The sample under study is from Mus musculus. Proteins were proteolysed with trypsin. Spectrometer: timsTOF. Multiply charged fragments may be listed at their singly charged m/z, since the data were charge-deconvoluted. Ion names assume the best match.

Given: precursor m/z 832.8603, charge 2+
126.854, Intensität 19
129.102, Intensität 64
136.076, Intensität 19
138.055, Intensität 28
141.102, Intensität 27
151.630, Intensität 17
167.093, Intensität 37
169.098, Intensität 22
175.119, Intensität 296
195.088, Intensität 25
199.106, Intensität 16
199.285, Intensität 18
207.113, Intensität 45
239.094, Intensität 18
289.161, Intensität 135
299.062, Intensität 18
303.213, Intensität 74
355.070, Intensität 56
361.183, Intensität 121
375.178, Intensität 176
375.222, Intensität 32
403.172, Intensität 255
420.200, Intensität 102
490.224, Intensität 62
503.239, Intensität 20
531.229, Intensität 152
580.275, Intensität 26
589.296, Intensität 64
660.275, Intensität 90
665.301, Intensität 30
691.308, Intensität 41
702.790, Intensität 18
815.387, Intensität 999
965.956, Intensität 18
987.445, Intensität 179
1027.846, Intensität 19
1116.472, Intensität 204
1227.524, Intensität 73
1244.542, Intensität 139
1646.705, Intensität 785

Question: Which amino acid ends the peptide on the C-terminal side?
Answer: R (arginine).

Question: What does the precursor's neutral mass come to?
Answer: In daltons, 1663.706, from (m/z − 1.00728) × 2.

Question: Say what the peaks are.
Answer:
mz,ion
815.387,y7
175.119,y1
403.172,b4-H2O
1116.472,y10
987.445,y9
531.229,b5-H2O
1244.542,y11
361.183,y3
420.200,internal-PGHQ
660.275,b6-H2O
1227.524,y11-NH3
589.296,y5
490.224,y4
691.308,y12^2
167.093,internal-GH-CO
195.088,internal-GH
199.106,a2

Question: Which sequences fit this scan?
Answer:
1) EPGHQEGDPEVEADR | very high, 99%

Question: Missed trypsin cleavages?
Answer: No.